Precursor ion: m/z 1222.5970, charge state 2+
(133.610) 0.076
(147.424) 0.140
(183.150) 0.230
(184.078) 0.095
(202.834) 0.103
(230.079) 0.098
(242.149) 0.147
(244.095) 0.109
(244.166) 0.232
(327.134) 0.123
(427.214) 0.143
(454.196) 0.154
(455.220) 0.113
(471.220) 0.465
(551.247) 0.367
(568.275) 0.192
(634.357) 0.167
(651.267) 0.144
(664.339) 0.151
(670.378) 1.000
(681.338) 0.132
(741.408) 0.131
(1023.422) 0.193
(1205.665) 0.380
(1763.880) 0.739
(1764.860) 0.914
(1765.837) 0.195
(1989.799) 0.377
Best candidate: LQDNPIPLDEEEYFAPVTEPK, very likely
Mods: none
Chemical formula: C111H166N24O38
Matched intensity: 39%
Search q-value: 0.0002
Protein match: SUN domain-containing ossification factor (LOC113501335, A0A7E5WC88)
Species: Trichoplusia ni
Stretches of unproven order: L1-Q2, D3-N4, I6-F14, P16-E19, P20-K21
Peaks accounted for: 244.166 is y2 +PK; 670.378 is y6; 741.408 is y7 +A; 242.149 is b2 +LQ; 471.220 is b4 +DN; 568.275 is b5 +P; 454.196 is b4-NH3; 551.247 is b5-NH3; 664.339 is b6-NH3

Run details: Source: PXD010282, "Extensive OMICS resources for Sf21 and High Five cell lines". Organisms in this study: Spodoptera frugiperda and Trichoplusia ni. Conditions of this sample: strain: High Five; material: cells; extract: tryptic peptides, high pH reversed-phase prefractionated; method: MaxQuant Andromeda peak list, HCD FTMS. Cleaved with trypsin. Multiply charged fragments may be listed at their singly charged m/z, since the data were charge-deconvoluted.